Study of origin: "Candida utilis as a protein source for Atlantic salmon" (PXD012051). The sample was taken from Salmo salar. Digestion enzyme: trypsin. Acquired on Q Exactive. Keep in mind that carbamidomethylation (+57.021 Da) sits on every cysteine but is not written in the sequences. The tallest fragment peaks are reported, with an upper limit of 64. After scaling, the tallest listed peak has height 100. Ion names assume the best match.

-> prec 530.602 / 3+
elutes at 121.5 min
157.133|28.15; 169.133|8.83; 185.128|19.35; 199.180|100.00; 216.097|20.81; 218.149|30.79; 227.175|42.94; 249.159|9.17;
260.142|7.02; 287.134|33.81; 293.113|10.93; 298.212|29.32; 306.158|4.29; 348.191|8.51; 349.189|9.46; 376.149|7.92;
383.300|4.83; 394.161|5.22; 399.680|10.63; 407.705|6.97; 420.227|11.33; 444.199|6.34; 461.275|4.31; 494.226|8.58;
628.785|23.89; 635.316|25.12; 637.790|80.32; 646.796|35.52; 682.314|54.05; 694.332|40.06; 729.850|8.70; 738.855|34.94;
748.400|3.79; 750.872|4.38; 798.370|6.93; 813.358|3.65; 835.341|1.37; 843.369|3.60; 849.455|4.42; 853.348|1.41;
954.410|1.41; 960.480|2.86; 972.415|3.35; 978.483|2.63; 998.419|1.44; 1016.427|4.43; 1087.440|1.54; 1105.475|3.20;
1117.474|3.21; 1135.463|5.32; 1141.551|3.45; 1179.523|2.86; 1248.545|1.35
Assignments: no assignments
Peptide call: no reliable match
Precursor neutral mass: 1588.784 Da